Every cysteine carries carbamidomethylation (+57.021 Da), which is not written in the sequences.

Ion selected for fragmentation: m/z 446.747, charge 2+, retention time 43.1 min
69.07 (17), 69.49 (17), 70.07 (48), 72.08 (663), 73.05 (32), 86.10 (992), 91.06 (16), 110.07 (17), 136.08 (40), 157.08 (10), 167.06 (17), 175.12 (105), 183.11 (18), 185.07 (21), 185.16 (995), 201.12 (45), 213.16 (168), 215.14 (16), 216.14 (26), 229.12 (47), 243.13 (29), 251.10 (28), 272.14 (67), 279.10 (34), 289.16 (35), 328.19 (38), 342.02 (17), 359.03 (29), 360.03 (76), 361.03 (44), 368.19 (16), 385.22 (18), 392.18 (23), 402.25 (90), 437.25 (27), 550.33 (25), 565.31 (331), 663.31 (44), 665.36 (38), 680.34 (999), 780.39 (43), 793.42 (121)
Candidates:
- VIDYLNR: firm, 99%
Bonds covered: 6 of 6; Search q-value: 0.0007; Order taken from the database: none
Ion assignments: 72.08: immonium V | 86.10: immonium L/I | 136.08: immonium Y | 175.12: y1 | 185.16: a2 | 201.12: ID-CO internal | 213.16: b2 | 229.12: ID internal | 251.10: DY-CO internal | 272.14: y2-NH3 | 279.10: DY internal | 289.16: y2 | 328.19: b3 | 385.22: y3-NH3 | 392.18: IDY internal | 402.25: y3 | 565.31: y4 | 663.31: y5-NH3 | 680.34: y5 | 793.42: y6

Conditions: This one is from Methylocystis hydrogenophila. Recorded for this sample: strain: SC2; material: cells. The sample was digested using trypsin. The experiment used Q Exactive as its mass spectrometer.